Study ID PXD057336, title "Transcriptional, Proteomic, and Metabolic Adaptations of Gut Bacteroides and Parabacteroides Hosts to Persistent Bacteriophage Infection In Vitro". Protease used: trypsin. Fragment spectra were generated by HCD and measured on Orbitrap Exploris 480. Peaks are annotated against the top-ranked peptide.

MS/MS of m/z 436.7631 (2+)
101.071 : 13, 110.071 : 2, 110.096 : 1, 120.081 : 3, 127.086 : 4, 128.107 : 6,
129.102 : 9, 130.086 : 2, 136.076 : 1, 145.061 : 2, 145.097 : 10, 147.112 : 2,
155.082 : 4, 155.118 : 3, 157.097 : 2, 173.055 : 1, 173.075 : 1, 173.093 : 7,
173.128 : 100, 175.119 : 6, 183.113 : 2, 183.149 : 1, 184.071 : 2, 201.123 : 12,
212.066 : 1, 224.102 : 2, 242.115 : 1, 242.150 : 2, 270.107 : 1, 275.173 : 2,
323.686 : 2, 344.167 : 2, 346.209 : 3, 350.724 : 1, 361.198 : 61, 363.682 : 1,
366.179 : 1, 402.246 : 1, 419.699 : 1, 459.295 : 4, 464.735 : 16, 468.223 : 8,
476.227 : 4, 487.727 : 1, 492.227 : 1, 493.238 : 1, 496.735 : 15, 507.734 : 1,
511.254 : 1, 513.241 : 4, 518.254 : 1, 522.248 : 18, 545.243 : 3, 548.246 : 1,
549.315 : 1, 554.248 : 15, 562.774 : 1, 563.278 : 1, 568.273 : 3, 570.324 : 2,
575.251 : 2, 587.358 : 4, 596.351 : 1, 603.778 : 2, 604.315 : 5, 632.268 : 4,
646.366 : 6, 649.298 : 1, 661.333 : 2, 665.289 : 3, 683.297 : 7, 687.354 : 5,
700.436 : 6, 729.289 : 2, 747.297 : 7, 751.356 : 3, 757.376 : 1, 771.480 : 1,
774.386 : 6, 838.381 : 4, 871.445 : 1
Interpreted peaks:
mz,ion
147.11,y1
275.17,y3
346.21,y4
459.30,y5
587.36,y6
700.44,y7
350.72,y7^2+
771.48,y8
173.09,b2
129.10,y1-H2O
130.09,y1-NH3
570.32,y6-NH3
155.08,b2-H2O
145.10,a2
101.07,Imm-Q
Ranking:
* TALQLAAGK (90%)
Molecular formula: C38H69N11O12
Mass error: -1.2 ppm
Explained intensity: 15%
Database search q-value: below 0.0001
Measured neutral mass: 871.512 Da
Residues the ladder does not order: A7-G8